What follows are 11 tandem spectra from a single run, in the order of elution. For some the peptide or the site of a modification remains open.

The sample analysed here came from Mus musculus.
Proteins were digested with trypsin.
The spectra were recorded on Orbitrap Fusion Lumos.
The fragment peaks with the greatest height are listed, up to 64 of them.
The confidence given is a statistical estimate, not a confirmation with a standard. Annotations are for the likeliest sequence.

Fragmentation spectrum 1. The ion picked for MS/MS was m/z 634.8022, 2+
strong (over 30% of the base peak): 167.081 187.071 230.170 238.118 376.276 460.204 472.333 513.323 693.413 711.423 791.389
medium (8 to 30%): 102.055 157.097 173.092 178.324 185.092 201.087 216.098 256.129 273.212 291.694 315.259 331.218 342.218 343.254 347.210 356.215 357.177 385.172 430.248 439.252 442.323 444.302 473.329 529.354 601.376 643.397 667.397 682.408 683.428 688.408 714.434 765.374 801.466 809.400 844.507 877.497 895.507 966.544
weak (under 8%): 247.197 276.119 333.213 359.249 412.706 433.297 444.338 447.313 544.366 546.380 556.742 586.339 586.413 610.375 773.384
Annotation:
y3 +AEG 276.119
y5 +PS 460.204
b1 +[TMT6plex]-T 331.218
b2 +L 444.302
b5 +S[Phospho]PT 809.400
y2-H2O 187.071
b3-H3PO4 513.323
b4-H3PO4 610.375
b5-H3PO4 711.423
b5-H2O 791.389
b7-H3PO4 895.507
b8-H3PO4 966.544
int. PSA-H2O 238.118
int. PSA 256.129
int. TPSA 357.177
int. PSAE 385.172
Imm-E 102.055
whole tag 230.170
Proposed peptide: [TMT6plex]-TLS[Phospho]PTPSAEG (0.98)
Elemental formula: C48[13C]4H87N11[15N]O22P
Mass error: -0.1 ppm
Specificity: one end was not made by the enzyme
Stretches of unproven order: S3-T5, P6-S7, A8-G10

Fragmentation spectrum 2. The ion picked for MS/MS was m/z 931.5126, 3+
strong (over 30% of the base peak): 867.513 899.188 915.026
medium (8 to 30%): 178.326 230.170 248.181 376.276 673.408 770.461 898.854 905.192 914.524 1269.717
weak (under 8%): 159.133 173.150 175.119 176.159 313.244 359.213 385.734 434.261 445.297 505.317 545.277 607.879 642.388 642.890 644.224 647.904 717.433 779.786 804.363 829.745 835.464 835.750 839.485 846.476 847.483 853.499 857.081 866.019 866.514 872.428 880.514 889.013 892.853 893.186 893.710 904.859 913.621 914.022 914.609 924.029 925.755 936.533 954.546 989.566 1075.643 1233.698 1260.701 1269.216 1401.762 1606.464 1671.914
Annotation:
y1 +K[TMT6plex] 376.276
y2 +E 505.317
y4 +PA 673.408
y5 +P 770.461
y5++ 385.734
y6 +P 867.513
y6++ 434.261
y7 +S 954.546
b1 +[TMT6plex]-E 359.213
b3 +AD 545.277
b5 +SK[TMT6plex] 989.566
y7-H2O 936.533
y12-H3PO4++ 853.499
y14-H3PO4++ 1075.643
b11-H3PO4++ 914.524
p-H3PO4+++ 898.854
whole tag 230.170
b11-H3PO4++ 13C 915.026
Proposed peptide: [TMT6plex]-EADSK[TMT6plex]PVS[Phospho]Q[Deamidated]K[TMT6plex]SPPPAEK[TMT6plex] (0.90)
Elemental formula: C109[13C]16H207N24[15N]4O40P
Mass error: -0.7 ppm
Stretches of unproven order: A2-D3, S4-K5, P6-K10, P14-A15

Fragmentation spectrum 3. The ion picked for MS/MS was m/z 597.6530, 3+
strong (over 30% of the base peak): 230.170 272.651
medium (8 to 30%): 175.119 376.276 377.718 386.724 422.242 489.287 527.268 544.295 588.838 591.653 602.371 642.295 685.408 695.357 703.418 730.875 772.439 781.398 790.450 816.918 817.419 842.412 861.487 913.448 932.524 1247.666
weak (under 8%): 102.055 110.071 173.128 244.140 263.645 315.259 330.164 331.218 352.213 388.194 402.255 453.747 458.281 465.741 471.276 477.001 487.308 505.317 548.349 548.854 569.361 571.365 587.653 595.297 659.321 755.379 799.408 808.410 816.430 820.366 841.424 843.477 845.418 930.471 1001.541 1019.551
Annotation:
y1 +R 175.119
y2 +S[Dehydrated] 244.140
y5 +GSR 544.295
y5++ 272.651
y6 +D 659.321
y6++ 330.164
y9 +ASI 930.471
y9++ 465.741
y12++ +TSA 595.297
y14++ +SL 695.357
y15++ +A 730.875
b1 +[TMT6plex]-T 331.218
b2 +A 402.255
b3 +S 489.287
b4 +L 602.371
b5 +T 703.418
b6 +S 790.450
b7 +A 861.487
b8 +A 932.524
b9 +S 1019.551
b11 +ID 1247.666
y5-NH3 527.268
y5-H2O++ 263.645
y6-NH3 642.295
y7-NH3 755.379
y8-H2O 841.424
y8-NH3 842.412
y9-NH3 913.448
b3-H2O 471.276
b5-H2O 685.408
b6-H2O 772.439
b7-H2O 843.477
b9-H2O 1001.541
p-H2O+++ 591.653
whole tag 230.170
Proposed peptide: [TMT6plex]-TASLTSAASIDGSRS[Dehydrated]R (0.80); alternatively [TMT6plex]-TASLTSAASIDGS[Dehydrated]RSR (0.10)

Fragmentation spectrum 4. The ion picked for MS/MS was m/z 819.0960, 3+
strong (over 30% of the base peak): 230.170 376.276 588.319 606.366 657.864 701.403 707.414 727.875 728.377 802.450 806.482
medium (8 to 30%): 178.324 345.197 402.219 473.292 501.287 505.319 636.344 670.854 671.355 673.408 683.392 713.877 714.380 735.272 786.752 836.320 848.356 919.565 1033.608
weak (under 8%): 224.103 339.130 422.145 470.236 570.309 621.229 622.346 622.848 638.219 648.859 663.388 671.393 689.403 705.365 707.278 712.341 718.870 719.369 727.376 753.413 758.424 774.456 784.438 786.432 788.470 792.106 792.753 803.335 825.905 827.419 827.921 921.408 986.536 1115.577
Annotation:
y1 +K[TMT6plex] 376.276
y2 +E 505.319
y3 +T 606.366
y4 +T 707.414
y5 +V 806.482
y6 +I 919.565
y7 +N 1033.608
y9++ +RC[Trioxidation] 670.854
y12++ +PSE 827.419
b1 +[TMT6plex]-D 345.197
b2 +G 402.219
b3 +V 501.287
b4 +S 588.319
b5 +I 701.403
b6 +T 802.450
b8 +PS 986.536
b9 +E 1115.577
b10++ +R 636.344
y4-H2O 689.403
y5-H2O 788.470
b4-H2O 570.309
b5-H2O 683.392
b6-H2O 784.438
a3 473.292
a5 673.408
a6 774.456
int. RC[Trioxidation]N 422.145
int. PSER 470.236
int. PSERC[Trioxidation] 621.229
int. PSERC[Trioxidation]N 735.272
whole tag 230.170
y9++ 13C 671.355
y12++ 13C 827.921
Proposed peptide: [TMT6plex]-DGVSITPSERC[Trioxidation]NIVTTEK[TMT6plex] (0.90)
Elemental formula: C96[13C]8H177N25[15N]2O38S
Mass error: -0.6 ppm
Stretches of unproven order: P7-S8

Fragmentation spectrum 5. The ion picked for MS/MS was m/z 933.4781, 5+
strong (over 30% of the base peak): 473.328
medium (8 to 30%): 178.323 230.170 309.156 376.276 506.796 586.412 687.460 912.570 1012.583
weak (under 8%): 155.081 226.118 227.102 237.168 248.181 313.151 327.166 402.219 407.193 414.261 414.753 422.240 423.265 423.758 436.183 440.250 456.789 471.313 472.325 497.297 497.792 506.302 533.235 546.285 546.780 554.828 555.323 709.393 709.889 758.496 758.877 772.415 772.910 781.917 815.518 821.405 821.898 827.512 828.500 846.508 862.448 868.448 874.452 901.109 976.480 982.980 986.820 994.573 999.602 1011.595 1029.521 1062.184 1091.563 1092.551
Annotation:
y1 +K[TMT6plex] 376.276
y2 +P 473.328
y2++ 237.168
y3 +I 586.412
y4 +T 687.460
y5 +A 758.496
y6 +G 815.518
y7 +P 912.570
y7++ 456.789
y8 +S 999.602
b2 +[TMT6plex]-GN[Deamidated] 402.219
b4 +K[TMT6plex]S 846.508
b4++ 423.758
b10++ 758.877
b4-H2O 828.500
b4-H2O++ 414.753
b6-H3PO4 1012.583
b6-H2O 1092.551
b6-H3PO4++ 506.796
b6-H2O++ 546.780
b7-H3PO4++ 555.323
b10-H3PO4++ 709.889
b12-H3PO4++ 821.898
int. PG 155.081
int. PGA 226.118
int. PE 227.102
int. PASG 313.151
int. PGAT 327.166
int. PPPD 407.193
int. PGATI 440.250
whole tag 230.170
Proposed peptide: [TMT6plex]-GN[Deamidated]K[TMT6plex]SPS[Phospho]PPPDGS[Phospho]PAATPEIRVNHEPEPASGASPGATIPK[TMT6plex] (0.90)
Elemental formula: C188[13C]12H321N50[15N]3O70P2
Mass error: +12.1 ppm
Stretches of unproven order: G1-N2, K3-S4, P5-D10, G11-A31

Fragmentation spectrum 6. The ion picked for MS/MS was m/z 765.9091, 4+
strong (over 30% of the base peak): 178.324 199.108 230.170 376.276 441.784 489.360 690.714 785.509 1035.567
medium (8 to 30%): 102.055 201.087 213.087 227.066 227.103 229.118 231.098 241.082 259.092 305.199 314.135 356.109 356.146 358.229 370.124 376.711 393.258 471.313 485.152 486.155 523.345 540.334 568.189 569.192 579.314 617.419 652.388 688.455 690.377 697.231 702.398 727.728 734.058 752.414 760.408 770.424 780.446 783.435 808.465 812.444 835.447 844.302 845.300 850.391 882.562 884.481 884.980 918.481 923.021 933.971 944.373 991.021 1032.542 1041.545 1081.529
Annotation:
y1 +K[TMT6plex] 376.276
y2 +L 489.360
y3 +Q 617.419
y4 +A 688.455
y5 +P 785.509
y5++ 393.258
y6 +P 882.562
y6++ 441.784
b2 +[TMT6plex]-GA 358.229
b3 +I 471.313
b6 +S[Phospho]PD 850.391
b4-H3PO4 540.334
b6-H3PO4 752.414
int. PDT 314.135
Imm-E 102.055
whole tag 230.170
Proposed peptide: [TMT6plex]-GAIS[Phospho]PDVESQDK[TMT6plex]VPDTPPAQLK[TMT6plex] with an M+1 precursor (0.90)
Elemental formula: C123[13C]12H223N29[15N]3O45P
Stretches of unproven order: G1-A2, S4-D6, V7-T16

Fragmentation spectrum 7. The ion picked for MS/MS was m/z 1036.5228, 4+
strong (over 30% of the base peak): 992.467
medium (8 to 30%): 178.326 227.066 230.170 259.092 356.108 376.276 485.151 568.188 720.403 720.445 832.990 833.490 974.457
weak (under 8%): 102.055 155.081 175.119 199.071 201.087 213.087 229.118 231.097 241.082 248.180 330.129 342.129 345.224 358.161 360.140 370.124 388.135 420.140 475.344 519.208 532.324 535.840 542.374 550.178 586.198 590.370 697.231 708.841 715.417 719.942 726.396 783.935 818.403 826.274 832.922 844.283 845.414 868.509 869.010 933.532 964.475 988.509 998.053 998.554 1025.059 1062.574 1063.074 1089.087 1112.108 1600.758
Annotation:
y1 +R 175.119
y4 +FPL 532.324
y13++ 708.841
y15 +PS 1600.758
b5++ 535.840
b11++ 832.922
b11-H3PO4++ 783.935
b16-H3PO4++ 1025.059
b17-H3PO4++ 1089.087
Imm-E 102.055
whole tag 230.170
Proposed peptide: [TMT6plex]-RPETK[TMT6plex]PGS[Phospho]TGDVPSAQQPGIPSPSAENEAGEFPLR with an M+1 precursor (0.35); alternatively [TMT6plex]-RPETK[TMT6plex]PGST[Phospho]GDVPSAQQPGIPSPSAENEAGEFPLR with an M+1 precursor (0.20)

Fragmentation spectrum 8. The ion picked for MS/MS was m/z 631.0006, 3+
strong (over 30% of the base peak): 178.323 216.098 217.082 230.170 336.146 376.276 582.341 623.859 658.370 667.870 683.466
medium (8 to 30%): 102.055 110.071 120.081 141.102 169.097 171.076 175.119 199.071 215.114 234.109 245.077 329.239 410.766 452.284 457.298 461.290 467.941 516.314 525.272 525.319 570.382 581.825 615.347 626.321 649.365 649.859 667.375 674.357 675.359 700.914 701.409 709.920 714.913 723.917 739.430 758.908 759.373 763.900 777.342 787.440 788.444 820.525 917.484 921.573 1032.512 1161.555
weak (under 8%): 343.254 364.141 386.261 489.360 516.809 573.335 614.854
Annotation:
y2 +NT 234.109
b1 +[TMT6plex]-V 329.239
b2 +Q 457.298
b3 +L 570.382
b4 +L 683.466
b5 +H 820.525
b5++ 410.766
b6 +T 921.573
b6++ 461.290
b7++ +Q 525.319
b8++ +N 582.341
y1-H2O 102.055
y2-H2O 216.098
y2-NH3 217.082
b6-H2O++ 452.284
b7-H2O++ 516.314
b7-NH3++ 516.809
b8-H2O++ 573.335
b9-H3PO4++ 623.859
b10-H3PO4++ 667.375
b11-H3PO4++ 723.917
b11-H2O++ 763.900
Imm-H 110.071
whole tag 230.170
Proposed peptide: [TMT6plex]-VQLLHTQNT[Phospho]SLINT (0.85); alternatively [TMT6plex]-VQLLHTQNTS[Phospho]LINT (0.10)
Elemental formula: C76[13C]4H137N21[15N]O28P
Mass error: -0.8 ppm
Specificity: one end was not made by the enzyme
Stretches of unproven order: T9-I12, N13-T14

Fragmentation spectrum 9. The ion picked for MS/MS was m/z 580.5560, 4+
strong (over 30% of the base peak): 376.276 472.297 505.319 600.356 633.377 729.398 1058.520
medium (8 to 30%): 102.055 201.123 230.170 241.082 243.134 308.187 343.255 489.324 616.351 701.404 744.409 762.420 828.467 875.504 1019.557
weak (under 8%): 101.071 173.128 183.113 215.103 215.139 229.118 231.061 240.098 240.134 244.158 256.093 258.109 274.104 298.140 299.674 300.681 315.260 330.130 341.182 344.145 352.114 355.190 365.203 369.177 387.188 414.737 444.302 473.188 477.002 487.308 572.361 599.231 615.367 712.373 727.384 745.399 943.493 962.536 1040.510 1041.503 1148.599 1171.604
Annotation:
y1 +K[TMT6plex] 376.276
y2 +E 505.319
y3 +Q 633.377
y4 +E 762.420
y5 +L 875.504
y6 +S 962.536
y7 +G 1019.557
y8 +E 1148.599
b1 +[TMT6plex]-L 343.255
b2 +E 472.297
b3 +Q 600.356
b4 +Q[Deamidated] 729.398
b5 +V 828.467
b6 +D 943.493
b7 +D 1058.520
b8 +L 1171.604
y2-H2O 487.308
y2-H2O++ 244.158
y3-H2O 615.367
y3-NH3 616.351
y3-H2O++ 308.187
y4-H2O 744.409
y4-NH3 745.399
b4-NH3 712.373
b7-H2O 1040.510
b7-NH3 1041.503
a1 315.260
a2 444.302
a3 572.361
a4 701.404
int. SL-CO 173.128
int. SL-H2O 183.113
int. SL 201.123
int. VD 215.103
int. LE-CO 215.139
int. Q[Deamidated]V 229.118
int. DD 231.061
int. EQ-H2O 240.098
int. LE 243.134
int. EGS-H2O 256.093
int. EQ 258.109
int. EGS 274.104
int. VDD 330.130
int. Q[Deamidated]VD 344.145
int. LEGS 387.188
int. DDLE 473.188
Imm-Q 101.071
Imm-E 102.055
whole tag 230.170
Proposed peptide: [TMT6plex]-LEQQ[Deamidated]VDDLEGSLEQEK[TMT6plex] (0.99)
Elemental formula: C93[13C]8H165N21[15N]2O38
Mass error: +2.3 ppm
Stretches of unproven order: none

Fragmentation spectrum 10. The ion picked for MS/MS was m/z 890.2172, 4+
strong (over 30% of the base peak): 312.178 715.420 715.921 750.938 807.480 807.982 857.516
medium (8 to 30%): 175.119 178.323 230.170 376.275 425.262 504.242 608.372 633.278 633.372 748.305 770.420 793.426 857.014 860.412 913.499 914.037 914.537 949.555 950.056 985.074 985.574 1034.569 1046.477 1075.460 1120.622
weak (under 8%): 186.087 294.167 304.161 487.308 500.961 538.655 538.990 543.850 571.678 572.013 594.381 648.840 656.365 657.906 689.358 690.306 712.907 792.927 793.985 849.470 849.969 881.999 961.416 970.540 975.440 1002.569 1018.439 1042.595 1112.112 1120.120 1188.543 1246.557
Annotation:
y1 +R 175.119
y2 +H 312.178
y3 +I 425.262
y5 +GC[Trioxidation] 633.278
y6 +D 748.305
y9 +GGV 961.416
y10 +G 1018.439
y11 +G 1075.460
y12 +L 1188.543
b5++ 487.308
b6++ +L 543.850
b7++ +E 608.372
b8++ +V 657.906
b9++ +D 715.420
b10++ +A 750.938
b11++ +I 807.480
b12++ +V 857.014
b13++ +N 914.037
b14++ +A 949.555
b15++ +A 985.074
y2-H2O 294.167
b18-H2O++ 1120.120
b18-NH3++ 1120.622
int. NA 186.087
whole tag 230.170
b9++ 13C 715.921
b11++ 13C 807.982
b12++ 13C 857.516
b13++ 13C 914.537
b14++ 13C 950.056
b15++ 13C 985.574
Proposed peptide: [TMT6plex]-GDITK[TMT6plex]LEVDAIVNAANSSLLGGGGVDGC[Trioxidation]IHR (0.85)
Elemental formula: C144[13C]8H255N41[15N]2O52S
Mass error: -4.6 ppm
Stretches of unproven order: G1-K5, N16-L19, G23-V25, G27-C28

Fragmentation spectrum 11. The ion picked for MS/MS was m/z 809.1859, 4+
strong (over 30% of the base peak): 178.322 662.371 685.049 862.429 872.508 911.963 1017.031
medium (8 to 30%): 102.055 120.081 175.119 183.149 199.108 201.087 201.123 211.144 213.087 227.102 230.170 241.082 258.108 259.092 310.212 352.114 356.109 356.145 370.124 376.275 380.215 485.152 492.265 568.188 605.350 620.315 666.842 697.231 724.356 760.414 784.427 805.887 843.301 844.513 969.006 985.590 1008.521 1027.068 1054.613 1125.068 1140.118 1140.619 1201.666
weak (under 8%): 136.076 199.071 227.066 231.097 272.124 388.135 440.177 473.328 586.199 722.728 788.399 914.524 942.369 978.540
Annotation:
y1 +R 175.119
y5 620.315
y11++ 666.842
y12++ +N[Deamidated] 724.356
y13++ +Y 805.887
y14++ +L 862.429
y15++ +V 911.963
y17++ +PL 1017.031
y19++ +SE 1125.068
b2 +[TMT6plex]-FD 492.265
b3 +L 605.350
b4 +G 662.371
b6 +PL 872.508
b7 +L 985.590
b9 +SE 1201.666
y17-NH3++ 1008.521
b8-H2O 1054.613
a6 844.513
int. PL-CO 183.149
int. EP-CO 199.108
int. LS 201.123
int. PL 211.144
int. EP 227.102
int. PLV 310.212
Imm-E 102.055
Imm-F 120.081
Imm-Y 136.076
whole tag 230.170
Proposed peptide: [TMT6plex]-FDLGPLLSEPLVLYN[Deamidated]QNLSNRPSFNR (0.80); alternatively [TMT6plex]-FDLGPLLSEPLVLYNQ[Deamidated]NLSNRPSFNR (0.05); alternatively [TMT6plex]-FDLGPLLSEPLVLYNQNLSN[Deamidated]RPSFNR (0.05)